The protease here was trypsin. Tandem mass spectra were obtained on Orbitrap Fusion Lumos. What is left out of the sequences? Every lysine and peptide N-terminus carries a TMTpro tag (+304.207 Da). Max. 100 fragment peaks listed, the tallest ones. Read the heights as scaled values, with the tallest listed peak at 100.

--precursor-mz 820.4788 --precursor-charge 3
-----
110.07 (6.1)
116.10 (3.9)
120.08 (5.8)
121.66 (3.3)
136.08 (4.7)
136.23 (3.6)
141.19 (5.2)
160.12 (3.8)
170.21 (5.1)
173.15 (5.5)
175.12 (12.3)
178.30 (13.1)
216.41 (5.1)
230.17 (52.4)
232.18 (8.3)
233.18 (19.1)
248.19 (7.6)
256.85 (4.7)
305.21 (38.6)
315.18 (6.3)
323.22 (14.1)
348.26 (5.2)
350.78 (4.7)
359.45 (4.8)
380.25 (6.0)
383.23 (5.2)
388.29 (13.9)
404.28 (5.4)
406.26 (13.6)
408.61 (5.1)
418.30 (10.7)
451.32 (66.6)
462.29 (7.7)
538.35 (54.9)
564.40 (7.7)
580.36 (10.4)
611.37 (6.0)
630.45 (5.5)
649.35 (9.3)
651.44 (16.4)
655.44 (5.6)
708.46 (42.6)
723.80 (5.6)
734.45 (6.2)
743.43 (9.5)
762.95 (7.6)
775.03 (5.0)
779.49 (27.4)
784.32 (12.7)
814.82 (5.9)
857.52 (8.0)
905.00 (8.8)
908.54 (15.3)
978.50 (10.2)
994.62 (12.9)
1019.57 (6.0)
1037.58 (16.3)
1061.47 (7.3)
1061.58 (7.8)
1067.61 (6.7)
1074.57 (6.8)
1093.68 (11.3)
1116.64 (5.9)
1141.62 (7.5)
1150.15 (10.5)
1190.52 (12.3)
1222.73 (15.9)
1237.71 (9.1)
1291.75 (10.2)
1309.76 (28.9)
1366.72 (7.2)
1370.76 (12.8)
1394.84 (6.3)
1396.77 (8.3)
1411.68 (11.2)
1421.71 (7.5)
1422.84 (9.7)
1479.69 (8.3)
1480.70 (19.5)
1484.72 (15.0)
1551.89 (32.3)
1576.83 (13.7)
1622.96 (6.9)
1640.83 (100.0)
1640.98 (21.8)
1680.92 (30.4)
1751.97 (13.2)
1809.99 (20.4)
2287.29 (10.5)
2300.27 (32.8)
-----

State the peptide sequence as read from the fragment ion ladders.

Neutral mass 2458.415 Da (precursor m/z 820.4788, 3+).

y series, read from the C-terminus, starting from water plus a proton (19.018):
y1 451.32: +432.30 = K(+304.21)
y2 538.35: +87.03 = S
y3 651.44: +113.09 = L/I
y4 708.46: +57.02 = G
y5 779.49: +71.03 = A
y6 908.54: +129.05 = E
y7 1037.58: +129.04 = E
Spacing between the final y ion and MH+: 1421.84 = a stretch of undetermined residues

Beginning at a proton (1.007), read the b ions from the N-terminus:
b(n) 994.62: +993.61 = a stretch of undetermined residues
b(n) 1093.68: +99.06 = V
b(n) 1222.73: +129.05 = E
b(n) 1309.76: +87.03 = S
b(n) 1422.84: +113.08 = L/I
b(n) 1551.89: +129.05 = E
b(n) 1680.92: +129.03 = E
b(n) 1751.97: +71.05 = A

Partial sequence: [993.61 Da]VESLEEAGLSK. L is written for L/I.

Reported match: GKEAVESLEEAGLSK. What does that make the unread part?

The gap of 993.61 is [TMTpro]-GK[TMTpro]EA, calculated 993.610.
Peptide mass: 2458.410 Da (calculated).

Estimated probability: 0.99
Peak identities: 305.21 (cleaved tag), 451.32 (y_1), 462.29 (b_3^2), 538.35 (y_2), 651.44 (y_3), 708.46 (y_4), 779.49 (y_5), 905.00 (b_12^2), 908.54 (y_6), 994.62 (b_4), 1019.57 (y_7-H2O), 1037.58 (y_7), 1093.68 (b_5), 1222.73 (b_6), 1291.75 (b_7-H2O), 1309.76 (b_7), 1394.84 (a_8), 1422.84 (b_8), 1551.89 (b_9), 1680.92 (b_10), 1751.97 (b_11)